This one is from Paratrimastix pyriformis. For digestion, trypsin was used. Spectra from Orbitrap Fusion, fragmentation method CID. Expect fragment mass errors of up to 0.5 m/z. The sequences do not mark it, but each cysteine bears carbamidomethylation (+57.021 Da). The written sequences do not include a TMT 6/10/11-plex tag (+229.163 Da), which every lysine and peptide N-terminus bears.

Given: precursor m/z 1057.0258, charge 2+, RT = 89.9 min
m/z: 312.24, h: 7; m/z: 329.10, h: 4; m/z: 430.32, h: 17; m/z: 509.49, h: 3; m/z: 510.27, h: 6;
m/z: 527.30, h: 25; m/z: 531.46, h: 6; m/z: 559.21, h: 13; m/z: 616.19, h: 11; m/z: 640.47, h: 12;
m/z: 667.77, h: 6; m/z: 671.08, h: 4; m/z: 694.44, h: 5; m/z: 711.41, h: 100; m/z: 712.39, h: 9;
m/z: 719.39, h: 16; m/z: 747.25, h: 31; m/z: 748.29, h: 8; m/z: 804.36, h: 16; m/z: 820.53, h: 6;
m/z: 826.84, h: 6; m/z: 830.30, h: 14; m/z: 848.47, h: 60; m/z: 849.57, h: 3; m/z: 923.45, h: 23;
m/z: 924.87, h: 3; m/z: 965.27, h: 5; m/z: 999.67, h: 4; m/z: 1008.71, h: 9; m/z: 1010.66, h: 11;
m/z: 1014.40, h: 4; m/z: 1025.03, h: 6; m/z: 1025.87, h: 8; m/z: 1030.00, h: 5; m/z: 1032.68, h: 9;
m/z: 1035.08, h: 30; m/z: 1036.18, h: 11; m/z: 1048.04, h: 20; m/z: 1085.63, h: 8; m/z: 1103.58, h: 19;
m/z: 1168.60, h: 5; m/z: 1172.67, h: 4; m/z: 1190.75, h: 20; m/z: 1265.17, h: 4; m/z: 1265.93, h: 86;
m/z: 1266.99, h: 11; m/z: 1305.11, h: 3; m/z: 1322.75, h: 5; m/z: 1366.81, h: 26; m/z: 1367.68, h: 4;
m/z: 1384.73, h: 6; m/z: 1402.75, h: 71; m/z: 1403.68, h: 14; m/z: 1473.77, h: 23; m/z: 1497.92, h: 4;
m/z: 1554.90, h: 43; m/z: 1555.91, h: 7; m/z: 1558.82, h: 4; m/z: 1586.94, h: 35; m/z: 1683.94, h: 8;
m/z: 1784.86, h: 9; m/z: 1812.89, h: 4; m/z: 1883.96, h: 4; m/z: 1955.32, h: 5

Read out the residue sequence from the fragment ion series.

The 2+ precursor ion, m/z 1057.0258, has neutral mass 2112.037 Da.

Reading the y ions from the C-terminus, with water plus a proton (19.018) as the start:
y ion 329.10: +310.08 = a mass that would fit F + Y, or M(+15.99) + Y
y ion 527.30: +198.20 = a mass that would fit P + T, or V + V
y ion 640.47: +113.17 = L/I
y ion 711.41: +70.94 = A
y ion 923.45: +212.04 = a mass that would fit D + P, or L/I + V
y ion 1010.66: +87.21 = S
y ion 1168.60: +157.94 = a mass that would fit A + S, or G + T
y ion 1265.93: +97.33 = P
y ion 1366.81: +100.88 = T
y ion 1497.92: +131.11 = M
y ion 1554.90: +56.98 = G
y ion 1812.89: +257.99 = maybe E + E
Last y ion to whole peptide (MH+): 300.15 = A with the terminal +229.16

b-ion series, N-terminus onward, starting at 1.007 (a proton):
b ion 559.21: +558.20 = an unassigned stretch
b ion 616.19: +56.98 = G
b ion 747.25: +131.06 = M
b ion 848.47: +101.22 = T
b ion 1032.68: +184.21 = a mass that would fit A + L/I, or P + S
b ion 1103.58: +70.90 = A
b ion 1190.75: +87.17 = S
b ion 1402.75: +212.00 = a mass that would fit D + P, or L/I + V
b ion 1473.77: +71.02 = A
b ion 1586.94: +113.17 = L/I
b ion 1784.86: +197.92 = a mass that would fit P + T, or V + V
Step from the final b ion to the whole peptide (MH+ - H2O): 310.17 = a mass that would fit F + Y, or M(+15.99) + Y

b 1032.68 plus y 1168.60 differs from the neutral mass plus two protons by 87.23 = S

The steps fix A{257.99}GMTPSAS{212.00}AL{197.92}{310.08}, where a mass stands for residues that they leave open. Any L could be I.

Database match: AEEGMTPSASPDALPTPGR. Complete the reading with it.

257.99 Da is EE, whose residues add up to 258.085.
212.00 Da is PD, whose residues add up to 212.080.
197.92 Da is PT, whose residues add up to 198.100.
310.08 Da is PGR, whose residues add up to 310.175.
Total: 2112.036 Da calculated, 2112.037 Da from the precursor.

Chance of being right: 99%
Annotated peaks: 312.24 [y3-NH3] | 329.10 [y3] | 430.32 [y4 or b2] | 509.49 [y5-H2O] | 510.27 [y5-NH3] | 527.30 [y5] | 531.46 [a3] | 559.21 [b3] | 616.19 [b4] | 640.47 [y6] | 694.44 [y7-NH3] | 711.41 [y7] | 712.39 [y7 iso1] | 719.39 [a5] | 747.25 [b5] | 748.29 [b5 iso1] | 820.53 [a6] | 830.30 [b6-H2O] | 848.47 [b6] | 849.57 [b6 iso1] | 923.45 [y9] | 1010.66 [y10] | 1014.40 [b8-H2O] | 1032.68 [b8] | 1048.04 [precursor-H2O++] | 1085.63 [b9-H2O] | 1103.58 [b9] | 1168.60 [y12] | 1172.67 [b10-H2O] | 1190.75 [b10] | 1265.93 [y13] | 1266.99 [y13 iso1] | 1366.81 [y14] | 1367.68 [y14 iso1] | 1384.73 [b12-H2O] | 1402.75 [b12] | 1403.68 [b12 iso1] | 1473.77 [b13] | 1497.92 [y15] | 1554.90 [y16] | 1555.91 [y16 iso1] | 1558.82 [a14] | 1586.94 [b14] | 1784.86 [b16] | 1812.89 [y18]